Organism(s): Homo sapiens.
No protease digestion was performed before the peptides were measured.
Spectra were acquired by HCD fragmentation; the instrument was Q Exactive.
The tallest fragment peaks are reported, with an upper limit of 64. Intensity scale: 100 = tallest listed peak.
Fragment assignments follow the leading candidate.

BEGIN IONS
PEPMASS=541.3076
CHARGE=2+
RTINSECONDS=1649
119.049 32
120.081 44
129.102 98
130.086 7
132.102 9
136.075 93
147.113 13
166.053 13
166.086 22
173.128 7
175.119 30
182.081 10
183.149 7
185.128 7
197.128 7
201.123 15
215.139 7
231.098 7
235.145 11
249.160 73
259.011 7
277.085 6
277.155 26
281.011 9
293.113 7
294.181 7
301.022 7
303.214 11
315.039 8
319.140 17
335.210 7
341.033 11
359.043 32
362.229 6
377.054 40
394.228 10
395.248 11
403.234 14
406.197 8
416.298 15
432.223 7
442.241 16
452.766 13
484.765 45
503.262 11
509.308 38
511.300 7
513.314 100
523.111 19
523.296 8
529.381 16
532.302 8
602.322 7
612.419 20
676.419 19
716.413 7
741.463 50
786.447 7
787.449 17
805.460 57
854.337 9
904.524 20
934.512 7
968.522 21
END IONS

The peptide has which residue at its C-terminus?
Arginine, written R.

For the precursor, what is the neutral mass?
1080.601 Da, from (m/z − 1.00728) × 2.

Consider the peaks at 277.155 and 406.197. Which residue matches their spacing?
The peaks are 129.042 apart, matching glutamate (E) with residue mass 129.043.

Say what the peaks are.
imm Y 136.075; a2 249.160; y6 805.460; y6-CH4SO 741.463; y7^2+ 484.765; parent-CH4SO^2+ 509.308; y1 175.119; b2 277.155; y7 968.522; y7-CH4SO 904.524; y5-CH4SO 612.419; y5 676.419; y6-H2O 787.449; y4 529.381; y3 416.298; y6^2+ 403.234; y7-CH4SO^2+ 452.766; y2 303.214; y6-H2O^2+ 394.228; b3 406.197; parent-H2O^2+ 532.302; b5-CH4SO 602.322

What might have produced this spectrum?
LYEM[+15.9949]ILKR
Match probability: 0.99

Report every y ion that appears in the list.
y1, y2, y3, y4, y5, y6 and y7.

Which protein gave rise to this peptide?
ADP-ribosylation factor-like protein 4C (ARL4C, P56559), residues 175 to 182 (other genes whose proteins hold it: 1).

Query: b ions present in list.
b2 and b3.

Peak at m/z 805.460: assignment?
The identity of the m/z 805.460 peak is y6: the last 6 residues (EMILKR), charge 1+.